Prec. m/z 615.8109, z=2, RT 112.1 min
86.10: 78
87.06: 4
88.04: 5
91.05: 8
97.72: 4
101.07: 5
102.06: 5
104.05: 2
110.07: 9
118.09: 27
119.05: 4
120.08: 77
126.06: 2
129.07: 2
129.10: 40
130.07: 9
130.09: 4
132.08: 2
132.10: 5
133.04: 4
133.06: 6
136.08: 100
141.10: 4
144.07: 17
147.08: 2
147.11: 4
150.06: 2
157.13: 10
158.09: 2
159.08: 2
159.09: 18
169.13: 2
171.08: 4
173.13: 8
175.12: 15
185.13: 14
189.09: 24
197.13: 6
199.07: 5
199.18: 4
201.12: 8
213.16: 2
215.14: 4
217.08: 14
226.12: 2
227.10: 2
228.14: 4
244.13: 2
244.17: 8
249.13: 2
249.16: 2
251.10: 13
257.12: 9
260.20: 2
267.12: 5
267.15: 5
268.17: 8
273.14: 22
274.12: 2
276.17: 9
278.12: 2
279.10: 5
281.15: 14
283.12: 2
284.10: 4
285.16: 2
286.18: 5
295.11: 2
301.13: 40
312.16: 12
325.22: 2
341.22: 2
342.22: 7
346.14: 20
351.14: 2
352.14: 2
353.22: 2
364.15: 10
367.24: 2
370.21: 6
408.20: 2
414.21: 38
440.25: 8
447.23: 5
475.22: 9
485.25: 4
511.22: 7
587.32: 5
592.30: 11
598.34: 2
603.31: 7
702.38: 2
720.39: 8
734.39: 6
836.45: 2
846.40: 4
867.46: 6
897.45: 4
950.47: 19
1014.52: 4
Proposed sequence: DTFFKPVDYV
Chance of being right: 0.99
Alternative assignments: none
PTMs: none | Elemental formula: C60H83N11O17 | Precursor mass error: +8.4 ppm | Bond coverage: 6 of 9 | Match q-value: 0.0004 | Source protein: Peptidase M20 dimerisation domain-containing protein (NEMVEDRAFT_v1g183701, A7RZC0) | Residues: 184-193 | Organism: Nematostella vectensis | Observed mass: 1229.607 Da | Specificity: one end was not made by the enzyme
Annotated peaks: Imm-Y = 136.08, Imm-F = 120.08, y1 = 118.09, a2 = 189.09, b3-H2O = 346.14, b8 = 950.47, b2 = 217.08, y2 = 281.15, int. PVD = 312.16, y5 = 592.30, b3 = 364.15, int. PVDY = 475.22, int. KPVD = 440.25, y6 = 720.39, b4 = 511.22, y7 = 867.46, b2-H2O = 199.07, a1 = 88.04, y6-H2O = 702.38, int. KPV = 325.22

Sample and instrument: Source organism: Nematostella vectensis. Recorded for this sample: material: whole polyps (3 females pooled); strain: North Carolina population; treatment: control (20 °C, normal conditions). Peptides were generated by digestion with trypsin. How were the spectra acquired? On Q Exactive, using HCD.